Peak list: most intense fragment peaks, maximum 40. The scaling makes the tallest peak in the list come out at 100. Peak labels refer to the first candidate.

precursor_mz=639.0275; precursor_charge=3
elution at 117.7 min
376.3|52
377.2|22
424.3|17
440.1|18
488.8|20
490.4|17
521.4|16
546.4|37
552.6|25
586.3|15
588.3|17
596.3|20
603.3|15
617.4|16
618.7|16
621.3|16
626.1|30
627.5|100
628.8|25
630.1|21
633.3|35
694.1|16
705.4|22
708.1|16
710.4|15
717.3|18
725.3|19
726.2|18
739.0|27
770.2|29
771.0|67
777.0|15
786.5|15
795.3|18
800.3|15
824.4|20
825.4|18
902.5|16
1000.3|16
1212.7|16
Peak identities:
y1	376.3
b4	440.1
y7²⁺	488.8
y8²⁺	546.4
y3-NH3	586.3
y9²⁺	596.3
y3	603.3
b6	626.1
prec-H2O³⁺	633.3
b7	725.3
b15²⁺	770.2
y13²⁺	795.3
b8	824.4
Proposed peptide: VNIIGEVVDQGSTNLK[+229.1629]
Est. probability: 99%
Mods: a TMT 6/10/11-plex tag on K16 | Chemical formula: C80[13C]4H144N21[15N]O28 | Matched intensity: 35% | Bonds covered: 8 of 15 | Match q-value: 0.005 | Order not shown by the fragments: V1-I3, G5-E6, Q10-T13, N14-L15

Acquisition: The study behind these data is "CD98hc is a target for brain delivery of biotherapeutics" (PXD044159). Source species: Homo sapiens. Proteins were subjected to digestion with trypsin. Instrument: Orbitrap Fusion (fragmentation by CID). Expect fragment mass errors of up to 0.5 m/z.